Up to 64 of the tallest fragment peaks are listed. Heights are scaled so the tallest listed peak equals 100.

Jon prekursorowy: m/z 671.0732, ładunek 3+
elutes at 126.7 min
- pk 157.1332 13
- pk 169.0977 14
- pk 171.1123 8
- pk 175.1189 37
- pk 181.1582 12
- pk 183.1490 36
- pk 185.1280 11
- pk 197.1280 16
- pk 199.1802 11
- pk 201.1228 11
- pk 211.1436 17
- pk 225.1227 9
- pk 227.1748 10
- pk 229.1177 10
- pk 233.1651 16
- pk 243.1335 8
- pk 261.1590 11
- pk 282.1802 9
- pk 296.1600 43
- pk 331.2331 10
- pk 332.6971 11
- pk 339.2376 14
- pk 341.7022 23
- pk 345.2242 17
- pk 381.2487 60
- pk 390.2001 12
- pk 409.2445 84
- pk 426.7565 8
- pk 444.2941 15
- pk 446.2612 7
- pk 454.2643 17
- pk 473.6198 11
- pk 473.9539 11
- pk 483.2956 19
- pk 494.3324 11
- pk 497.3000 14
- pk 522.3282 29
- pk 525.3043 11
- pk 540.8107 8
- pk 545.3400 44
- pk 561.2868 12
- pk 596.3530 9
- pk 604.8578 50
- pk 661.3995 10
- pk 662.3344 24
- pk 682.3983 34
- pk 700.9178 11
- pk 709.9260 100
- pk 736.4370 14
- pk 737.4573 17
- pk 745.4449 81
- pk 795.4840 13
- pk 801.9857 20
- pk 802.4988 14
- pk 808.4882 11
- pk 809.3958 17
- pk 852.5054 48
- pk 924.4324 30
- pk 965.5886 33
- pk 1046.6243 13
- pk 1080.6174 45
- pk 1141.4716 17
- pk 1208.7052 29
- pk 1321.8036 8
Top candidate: [Gln->pyro-Glu]-QIALIAPIKDLGLHTVAVR - 0.99
Mods: cyclisation to pyroglutamate on the N-terminus; Chemical formula: C93H159N25O24; Calculated mass: 2010.1990 Da; Bond coverage: 16 of 18; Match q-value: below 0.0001; Source protein: Large ribosomal subunit protein bL9 (rplI, Q5LR48); Neutral mass: 2010.198 Da
Annotation: 157.1332 [internal-IA-CO], 169.0977 [internal-AP], 171.1123 [internal-LG], 175.1189 [y1], 183.1490 [internal-PI-CO], 185.1280 [internal-IA], 197.1280 [a2], 199.1802 [internal-LI-CO], 201.1228 [internal-TV], 211.1436 [internal-PI], 225.1227 [b2], 227.1748 [internal-LI], 229.1177 [internal-DL], 282.1802 [internal-IAP], 296.1600 [b3], 332.6971 [y6-H2O++], 339.2376 [internal-PIK], 341.7022 [y6++], 345.2242 [y3], 381.2487 [a4], 409.2445 [b4], 426.7565 [y8++], 444.2941 [y4], 454.2643 [internal-PIKD], 483.2956 [y9++], 494.3324 [a5], 522.3282 [b5], 540.8107 [y10++], 545.3400 [y5], 604.8578 [y11++], 661.3995 [y12++], 682.3983 [y6], 700.9178 [y13-H2O++], 709.9260 [y13++], 736.4370 [y14-H2O++], 745.4449 [y14++], 795.4840 [y7], 801.9857 [y15++], 852.5054 [y8], 965.5886 [y9], 1046.6243 [b10], 1080.6174 [y10], 1208.7052 [y11], 1321.8036 [y12]
Further peaks fit a co-eluting peptide: LFELEDTELDFTDDALK (3+, m/z 671.99): 261.1590 [b2], 331.2331 [y3], 390.2001 [b3], 446.2612 [y4], 561.2868 [y5], 662.3344 [y6], 924.4324 [y8]

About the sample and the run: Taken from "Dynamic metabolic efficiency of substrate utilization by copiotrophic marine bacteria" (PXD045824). The study covers Alteromonas macleodii and Ruegeria pomeroyi DSS-3. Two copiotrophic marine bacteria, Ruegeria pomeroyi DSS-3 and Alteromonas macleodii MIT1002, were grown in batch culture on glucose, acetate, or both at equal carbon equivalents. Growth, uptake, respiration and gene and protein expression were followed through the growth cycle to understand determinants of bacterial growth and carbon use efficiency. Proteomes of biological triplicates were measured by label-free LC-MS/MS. The proteins underwent trypsin digestion. The experiment used Orbitrap Fusion as its mass spectrometer.